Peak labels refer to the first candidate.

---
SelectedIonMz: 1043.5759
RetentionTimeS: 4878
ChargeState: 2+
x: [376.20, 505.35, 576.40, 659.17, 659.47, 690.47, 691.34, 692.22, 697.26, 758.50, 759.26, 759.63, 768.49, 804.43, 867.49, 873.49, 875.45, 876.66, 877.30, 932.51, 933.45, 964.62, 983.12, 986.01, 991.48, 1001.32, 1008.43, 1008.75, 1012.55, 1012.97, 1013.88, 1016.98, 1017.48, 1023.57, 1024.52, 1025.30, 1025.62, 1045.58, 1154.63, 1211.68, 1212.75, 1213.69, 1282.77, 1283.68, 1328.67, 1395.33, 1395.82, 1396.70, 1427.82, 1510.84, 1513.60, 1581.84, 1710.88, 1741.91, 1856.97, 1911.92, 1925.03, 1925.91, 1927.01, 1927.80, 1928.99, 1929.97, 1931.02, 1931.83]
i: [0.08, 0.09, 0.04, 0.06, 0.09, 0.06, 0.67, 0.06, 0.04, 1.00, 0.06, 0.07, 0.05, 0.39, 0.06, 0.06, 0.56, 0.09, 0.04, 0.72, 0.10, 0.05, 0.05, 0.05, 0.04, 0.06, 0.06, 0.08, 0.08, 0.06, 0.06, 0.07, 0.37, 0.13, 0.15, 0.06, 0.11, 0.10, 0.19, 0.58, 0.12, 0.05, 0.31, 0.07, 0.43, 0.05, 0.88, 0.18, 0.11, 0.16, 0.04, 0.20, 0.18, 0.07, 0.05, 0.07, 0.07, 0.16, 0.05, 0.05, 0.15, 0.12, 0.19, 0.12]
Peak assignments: 376.20 (b1+), 505.35 (b2+), 576.40 (b3+), 659.47 (y6+), 691.34 (b4+), 692.22 (b4+ M+1), 758.50 (y7+), 804.43 (b5+), 873.49 (y8+), 875.45 (b6+), 932.51 (b7+), 933.45 (b7+ M+1), 1023.57 (y10-H2O+), 1024.52 (y10-NH3+), 1045.58 (b8+), 1154.63 (y11+), 1211.68 (y12+), 1212.75 (y12+ M+1), 1213.69 (b10+), 1282.77 (y13+), 1283.68 (y13+ M+1), 1328.67 (b11+), 1395.82 (y14+), 1396.70 (y14+ M+1), 1427.82 (b12+), 1510.84 (y15+), 1581.84 (y16+), 1710.88 (y17+), 1741.91 (b15+), 1911.92 (b17+)
Assignment: (+304.21)-AEADLAGLPADVSQVAVR
Estimated confidence: 0.99
Mods: a TMTpro tag on the N-terminus
Calculated monoisotopic mass: 2085.1391 Da
Mass error: -0.9 ppm
Observed mass: 2085.137 Da

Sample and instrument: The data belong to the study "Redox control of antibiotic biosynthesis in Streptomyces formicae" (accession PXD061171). In terms of species, the sample is from Streptomyces formicae. Sample conditions: material: whole-cell biomass; medium: SFM agar; time: 5 days growth. Digestion was done with trypsin. MS instrument: Orbitrap Eclipse | fragmentation: CID. Low-resolution MS/MS; allow 0.5 m/z on fragment masses.